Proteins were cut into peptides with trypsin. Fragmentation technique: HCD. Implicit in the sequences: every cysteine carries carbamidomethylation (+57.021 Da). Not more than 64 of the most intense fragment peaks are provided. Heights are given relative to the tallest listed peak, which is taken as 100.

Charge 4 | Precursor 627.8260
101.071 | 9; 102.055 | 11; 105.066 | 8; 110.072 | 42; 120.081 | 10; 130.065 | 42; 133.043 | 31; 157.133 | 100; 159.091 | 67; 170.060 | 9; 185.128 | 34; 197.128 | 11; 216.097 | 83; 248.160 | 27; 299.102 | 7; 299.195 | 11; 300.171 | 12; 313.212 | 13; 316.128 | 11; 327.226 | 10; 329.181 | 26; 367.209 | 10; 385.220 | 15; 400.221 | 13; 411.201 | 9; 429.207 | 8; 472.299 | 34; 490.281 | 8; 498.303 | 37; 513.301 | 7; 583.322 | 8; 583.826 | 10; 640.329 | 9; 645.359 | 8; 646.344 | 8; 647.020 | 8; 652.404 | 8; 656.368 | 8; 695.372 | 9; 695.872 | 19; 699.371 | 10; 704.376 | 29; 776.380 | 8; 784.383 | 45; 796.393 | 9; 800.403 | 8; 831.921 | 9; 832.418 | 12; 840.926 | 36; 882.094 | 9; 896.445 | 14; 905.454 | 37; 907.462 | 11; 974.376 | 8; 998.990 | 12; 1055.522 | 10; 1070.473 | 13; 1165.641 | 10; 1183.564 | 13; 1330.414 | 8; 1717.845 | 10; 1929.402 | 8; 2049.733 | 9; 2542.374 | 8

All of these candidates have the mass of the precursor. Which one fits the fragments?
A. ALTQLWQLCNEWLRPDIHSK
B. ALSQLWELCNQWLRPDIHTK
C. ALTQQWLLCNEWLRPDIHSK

ALSQLWELCNQWLRPDIHTK, option B.

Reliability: secure, 99%
Assigned peaks: 101.071 [Imm-Q], 102.055 [Imm-E], 110.072 [Imm-H], 133.043 [Imm-C(cam)], 157.133 [a2], 159.091 [Imm-W], 185.128 [b2], 216.097 [SQ internal], 248.160 [y2], 300.171 [LW internal], 316.128 [WE internal], 329.181 [LSQ internal], 367.209 [y3-H2O], 385.220 [y3], 400.221 [b4], 490.281 [y8++], 498.303 [y4], 513.301 [b5], 583.322 [y9++], 583.826 [y9++ 13C], 695.372 [y11-H2O++], 695.872 [y11-NH3++], 699.371 [b6], 704.376 [y11++], 784.383 [y12++], 831.921 [y13-H2O++], 832.418 [y13-NH3++], 840.926 [y13++], 896.445 [y14-H2O++], 905.454 [y14++], 1165.641 [y9]